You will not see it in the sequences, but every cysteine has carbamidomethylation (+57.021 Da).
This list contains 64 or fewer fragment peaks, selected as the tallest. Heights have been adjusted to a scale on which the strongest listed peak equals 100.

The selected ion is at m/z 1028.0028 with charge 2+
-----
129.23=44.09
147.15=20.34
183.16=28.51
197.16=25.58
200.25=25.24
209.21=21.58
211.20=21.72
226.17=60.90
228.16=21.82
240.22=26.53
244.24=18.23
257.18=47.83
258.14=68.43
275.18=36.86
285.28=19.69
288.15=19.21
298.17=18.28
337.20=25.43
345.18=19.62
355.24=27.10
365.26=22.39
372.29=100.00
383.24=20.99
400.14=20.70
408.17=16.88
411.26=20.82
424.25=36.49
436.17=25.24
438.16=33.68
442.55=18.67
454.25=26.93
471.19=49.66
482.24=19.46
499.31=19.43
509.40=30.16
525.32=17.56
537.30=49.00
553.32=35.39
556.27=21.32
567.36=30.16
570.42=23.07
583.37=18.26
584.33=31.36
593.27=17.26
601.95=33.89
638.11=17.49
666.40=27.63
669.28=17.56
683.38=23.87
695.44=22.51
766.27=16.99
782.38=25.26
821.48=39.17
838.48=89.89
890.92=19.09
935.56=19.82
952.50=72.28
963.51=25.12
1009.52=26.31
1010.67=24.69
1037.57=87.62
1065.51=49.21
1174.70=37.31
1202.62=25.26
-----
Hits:
1. RAPVIWDNIHANDYDQK (0.99)
Formula: C91H135N27O28
Monoisotopic mass: 2053.9970 Da
Precursor error: -2.9 ppm
Source protein: Protein O-GlcNAcase (OGA, O60502)
Protein positions: 273-289
Protein's organism: Homo sapiens
Precursor neutral mass: 2053.991 Da
Residues whose order the peaks leave open: R1-A2, P3-V4, W6-D7, N12-D13, Y14-D15
Annotated peaks:
y1	147.15
y2	275.18
y4	553.32
y6	782.38
b2	228.16
b4	424.25
b5	537.30
b7	838.48
b8	952.50
b9	1065.51
b10	1202.62
b10(2+)	601.95
b15(2+)	890.92
y2-H2O	257.18
y2-NH3	258.14
b2-NH3	211.20
b7-NH3	821.48
b8-NH3	935.56
a2	200.25
a5	509.40
a6	695.44
a1 or y1-H2O	129.23

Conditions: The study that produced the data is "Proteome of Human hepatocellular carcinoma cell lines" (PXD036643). Biological source: Homo sapiens. The sample: run type: fraction series; strain: HCCLM3; material: cultured cells; health: hepatocellular carcinoma; medium: DMEM with 10% fetal bovine serum; extract: whole-cell lysate tryptic peptides, high-pH reversed-phase fractionated; fraction: 4. Protease for the digest: trypsin. Acquired on Q Exactive HF with HCD. Fragment masses are of low resolution, good to about 0.5 m/z.